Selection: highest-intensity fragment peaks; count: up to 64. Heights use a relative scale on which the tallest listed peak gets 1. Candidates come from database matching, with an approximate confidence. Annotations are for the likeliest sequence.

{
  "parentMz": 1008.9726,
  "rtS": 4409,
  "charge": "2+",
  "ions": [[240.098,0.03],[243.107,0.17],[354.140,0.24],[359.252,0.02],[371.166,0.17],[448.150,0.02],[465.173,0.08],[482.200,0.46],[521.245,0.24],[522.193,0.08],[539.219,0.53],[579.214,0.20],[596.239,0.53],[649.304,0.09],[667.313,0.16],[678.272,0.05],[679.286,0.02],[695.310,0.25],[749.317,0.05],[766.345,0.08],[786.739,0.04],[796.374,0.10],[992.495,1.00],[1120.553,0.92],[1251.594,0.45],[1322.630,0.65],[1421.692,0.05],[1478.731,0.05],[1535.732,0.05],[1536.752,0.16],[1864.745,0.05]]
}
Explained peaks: 521.245 y5, 649.304 y6 +Q, 796.374 y7 +F, 992.495 y9 +PV, 1120.553 y11 +GA, 1251.594 y12 +M, 1322.630 y13 +A, 1421.692 y14 +V, 1478.731 y15 +G, 1535.732 y16 +G, 240.098 b2 +(pyro)-QQ, 354.140 b3 +N, 482.200 b4 +Q, 539.219 b5 +G, 596.239 b6 +G, 695.310 b7 +V, 766.345 b8 +A, 465.173 b4-17, 522.193 b5-17, 579.214 b6-17, 678.272 b7-17, 749.317 b8-17, 667.313 a7, 243.107 int QN, 371.166 int QNQ
Interpretation: (pyro)-QQNQGGVAMGAPVFQGGMTR
Match confidence: high
Mods: cyclisation to pyroglutamate on the N-terminus | Formula: C84H133N27O27S2 | Monoisotopic mass: 2015.9306 Da | Mass error: +0.0 ppm | Observed mass: 2015.931 Da

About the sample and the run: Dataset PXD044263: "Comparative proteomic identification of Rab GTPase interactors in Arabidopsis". organism=Arabidopsis thaliana. The sample: strain: Col-0; material: roots; treatment: naphthyl acetic acid; dose: 5 µM; time: 3 days after treatment (17 days growth); medium: 0.3x Murashige and Skoog, 1% sucrose, liquid; extract: anti-GFP co-immunoprecipitation of crosslinked microsomes. Digestion enzyme: trypsin. Acquisition was done on Q Exactive.